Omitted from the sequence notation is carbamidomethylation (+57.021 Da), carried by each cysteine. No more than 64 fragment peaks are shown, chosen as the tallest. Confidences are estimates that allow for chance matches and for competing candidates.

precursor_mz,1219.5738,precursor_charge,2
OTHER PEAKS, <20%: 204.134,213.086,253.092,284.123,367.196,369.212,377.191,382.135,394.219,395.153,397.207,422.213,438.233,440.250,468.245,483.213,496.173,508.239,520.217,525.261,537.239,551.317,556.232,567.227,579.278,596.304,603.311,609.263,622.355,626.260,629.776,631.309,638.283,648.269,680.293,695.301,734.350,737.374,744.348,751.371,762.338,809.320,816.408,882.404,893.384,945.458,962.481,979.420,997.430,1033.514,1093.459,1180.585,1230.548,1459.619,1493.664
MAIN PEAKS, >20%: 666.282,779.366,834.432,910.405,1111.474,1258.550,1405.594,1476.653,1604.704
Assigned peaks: 204.134 [y2], 367.196 [y3], 438.233 [y4], 551.317 [y5], 622.355 [y6], 737.374 [y7], 834.432 [y8], 962.481 [y9], 1033.514 [y10], 1180.585 [y11], 422.213 [b4], 537.239 [b5], 666.282 [b6], 779.366 [b7], 910.405 [b8], 997.430 [b9], 1111.474 [b10], 1258.550 [b11], 629.776 [b11(2+)], 1405.594 [b12], 1476.653 [b13], 1604.704 [b14], 945.458 [y9-NH3], 520.217 [b5-NH3], 648.269 [b6-H2O], 762.338 [b7-NH3], 893.384 [b8-NH3], 979.420 [b9-H2O], 1093.459 [b10-H2O], 1459.619 [b13-NH3], 394.219 [a4], 638.283 [a6], 751.371 [a7], 882.404 [a8], 1230.548 [a11], 213.086 [internal PD], 253.092 [internal HD], 284.123 [internal PDA], 382.135 [internal HDE], 397.207 [internal PDAL], 468.245 [internal PDALA], 496.173 [internal NHDE], 631.309 [internal PDALAY]
Proposed peptides:
  VANHDELMSNFFAQPDALAYGK, secure, 99%
Bond coverage: 17 of 21
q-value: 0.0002

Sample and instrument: The sample was sourced from Polytomella sp. SAG 198.80. The sample: strain: SAG 198.80; material: cells; medium: HBP medium with butyrate (1 gC/L); time: exponential growth phase. The peptides come from proteins digested with trypsin. The mass spectrometer used for acquisition was Q Exactive HF.